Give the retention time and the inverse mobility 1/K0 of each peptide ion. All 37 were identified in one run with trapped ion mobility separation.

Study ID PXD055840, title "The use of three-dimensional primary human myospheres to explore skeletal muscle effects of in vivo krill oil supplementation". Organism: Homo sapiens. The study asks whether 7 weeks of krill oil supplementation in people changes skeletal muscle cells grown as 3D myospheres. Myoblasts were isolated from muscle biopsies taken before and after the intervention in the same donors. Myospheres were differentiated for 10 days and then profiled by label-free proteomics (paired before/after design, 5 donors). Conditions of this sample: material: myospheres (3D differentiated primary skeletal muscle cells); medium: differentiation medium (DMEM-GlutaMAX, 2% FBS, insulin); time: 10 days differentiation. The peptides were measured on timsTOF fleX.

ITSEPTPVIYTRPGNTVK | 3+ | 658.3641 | 19.7 min | 0.924
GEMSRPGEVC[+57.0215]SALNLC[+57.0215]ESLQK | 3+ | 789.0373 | 26.9 min | 0.904
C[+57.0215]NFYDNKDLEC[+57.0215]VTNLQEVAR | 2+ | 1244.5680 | 30.5 min | 1.252
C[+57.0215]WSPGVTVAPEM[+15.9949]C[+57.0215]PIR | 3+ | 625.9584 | 27.1 min | 0.920
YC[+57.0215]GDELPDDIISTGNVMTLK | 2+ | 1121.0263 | 36.0 min | 1.217
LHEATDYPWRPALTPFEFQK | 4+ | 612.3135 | 32.8 min | 0.882
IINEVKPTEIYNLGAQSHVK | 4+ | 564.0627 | 24.3 min | 0.869
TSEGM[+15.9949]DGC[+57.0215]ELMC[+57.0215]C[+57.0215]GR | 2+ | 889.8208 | 16.5 min | 1.015
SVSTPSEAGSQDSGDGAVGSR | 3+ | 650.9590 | 10.5 min | 0.866
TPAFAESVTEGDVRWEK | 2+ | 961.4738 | 26.1 min | 1.173
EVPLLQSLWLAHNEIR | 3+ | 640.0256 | 39.5 min | 0.922
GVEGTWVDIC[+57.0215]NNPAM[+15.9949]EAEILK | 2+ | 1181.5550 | 34.7 min | 1.243
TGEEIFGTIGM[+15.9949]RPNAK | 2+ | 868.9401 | 22.7 min | 1.101
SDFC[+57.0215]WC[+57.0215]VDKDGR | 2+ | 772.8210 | 21.9 min | 0.996
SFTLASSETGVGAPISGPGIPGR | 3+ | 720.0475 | 32.0 min | 0.927
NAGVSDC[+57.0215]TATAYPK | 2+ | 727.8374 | 12.5 min | 0.969
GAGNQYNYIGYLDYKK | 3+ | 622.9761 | 26.7 min | 0.857
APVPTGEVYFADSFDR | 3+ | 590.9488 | 32.9 min | 0.852
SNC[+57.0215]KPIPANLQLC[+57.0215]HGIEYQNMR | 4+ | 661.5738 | 23.8 min | 0.899
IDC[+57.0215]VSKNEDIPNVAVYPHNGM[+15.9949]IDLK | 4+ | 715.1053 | 26.5 min | 0.959
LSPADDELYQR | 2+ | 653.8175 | 19.1 min | 0.909
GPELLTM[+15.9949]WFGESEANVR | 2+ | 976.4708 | 40.8 min | 1.125
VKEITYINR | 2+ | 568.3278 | 13.0 min | 0.869
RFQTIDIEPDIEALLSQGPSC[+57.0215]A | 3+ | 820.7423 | 42.0 min | 0.925
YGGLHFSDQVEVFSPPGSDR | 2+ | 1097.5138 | 31.2 min | 1.172
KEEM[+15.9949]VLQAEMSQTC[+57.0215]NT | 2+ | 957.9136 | 19.7 min | 1.087
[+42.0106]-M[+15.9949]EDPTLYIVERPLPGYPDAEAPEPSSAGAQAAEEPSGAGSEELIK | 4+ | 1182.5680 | 37.2 min | 1.122
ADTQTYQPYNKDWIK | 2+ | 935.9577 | 21.6 min | 1.127
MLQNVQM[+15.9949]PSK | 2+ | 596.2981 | 11.2 min | 0.860
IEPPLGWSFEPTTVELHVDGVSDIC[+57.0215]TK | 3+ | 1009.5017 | 38.7 min | 1.054
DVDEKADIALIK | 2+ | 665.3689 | 23.0 min | 0.973
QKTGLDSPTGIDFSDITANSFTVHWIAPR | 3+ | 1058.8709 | 37.8 min | 1.153
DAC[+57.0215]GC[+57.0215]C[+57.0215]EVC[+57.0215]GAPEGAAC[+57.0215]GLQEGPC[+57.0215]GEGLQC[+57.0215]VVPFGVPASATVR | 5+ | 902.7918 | 37.1 min | 1.084
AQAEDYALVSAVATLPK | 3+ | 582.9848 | 35.7 min | 0.862
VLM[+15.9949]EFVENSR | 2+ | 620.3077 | 20.1 min | 0.898
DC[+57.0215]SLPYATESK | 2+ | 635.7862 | 17.6 min | 0.874
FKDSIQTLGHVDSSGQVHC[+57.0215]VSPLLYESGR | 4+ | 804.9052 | 26.5 min | 0.994